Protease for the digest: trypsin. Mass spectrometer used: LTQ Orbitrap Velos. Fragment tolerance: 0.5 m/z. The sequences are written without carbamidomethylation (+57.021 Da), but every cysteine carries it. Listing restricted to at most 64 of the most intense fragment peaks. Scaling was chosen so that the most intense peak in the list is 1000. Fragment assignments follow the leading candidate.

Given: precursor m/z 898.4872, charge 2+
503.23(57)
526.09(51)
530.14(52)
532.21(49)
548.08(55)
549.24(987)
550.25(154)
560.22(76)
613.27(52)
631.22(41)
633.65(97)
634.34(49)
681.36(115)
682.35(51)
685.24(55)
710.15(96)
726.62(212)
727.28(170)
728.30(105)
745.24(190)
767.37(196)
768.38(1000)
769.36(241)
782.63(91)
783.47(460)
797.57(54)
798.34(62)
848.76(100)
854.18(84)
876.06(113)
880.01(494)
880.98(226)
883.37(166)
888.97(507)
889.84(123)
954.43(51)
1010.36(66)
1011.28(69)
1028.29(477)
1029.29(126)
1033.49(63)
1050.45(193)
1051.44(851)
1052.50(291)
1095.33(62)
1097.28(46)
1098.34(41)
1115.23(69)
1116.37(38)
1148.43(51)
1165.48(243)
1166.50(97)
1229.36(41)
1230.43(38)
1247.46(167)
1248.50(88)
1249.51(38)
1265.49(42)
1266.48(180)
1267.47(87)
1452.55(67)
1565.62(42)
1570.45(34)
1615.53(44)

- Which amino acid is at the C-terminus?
  Arginine, symbol R.

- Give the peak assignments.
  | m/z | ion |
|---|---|
| 549.24 | y5 |
| 681.36 | y6 |
| 768.38 | y7 |
| 883.37 | y8 |
| 954.43 | y9 |
| 1051.44 | y10 |
| 526.09 | y10 2+ |
| 1165.48 | y11 |
| 1266.48 | y12 |
| 633.65 | y12 2+ |
| 1452.55 | y14 |
| 726.62 | y14 2+ |
| 1565.62 | y15 |
| 783.47 | y15 2+ |
| 848.76 | y16 2+ |
| 530.14 | b5 |
| 631.22 | b6 |
| 745.24 | b7 |
| 1028.29 | b10 |
| 1115.23 | b11 |
| 1247.46 | b12 |
| 532.21 | y5-NH3 |
| 1033.49 | y10-H2O |
| 1148.43 | y11-NH3 |
| 613.27 | b6-H2O |
| 1010.36 | b10-H2O |
| 1011.28 | b10-NH3 |
| 1097.28 | b11-H2O |
| 550.25 | y5 M+1 |
| 682.35 | y6 M+1 |
| 769.36 | y7 M+1 |
| 1029.29 | b10 M+1 |
| 1052.50 | y10 M+1 |
| 1116.37 | b11 M+1 |
| 1166.50 | y11 M+1 |
| 1248.50 | b12 M+1 |
| 1267.47 | y12 M+1 |

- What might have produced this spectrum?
  VMLGETNPADSK(+4.03)PGTIR(+6.02)
Reliability: 0.99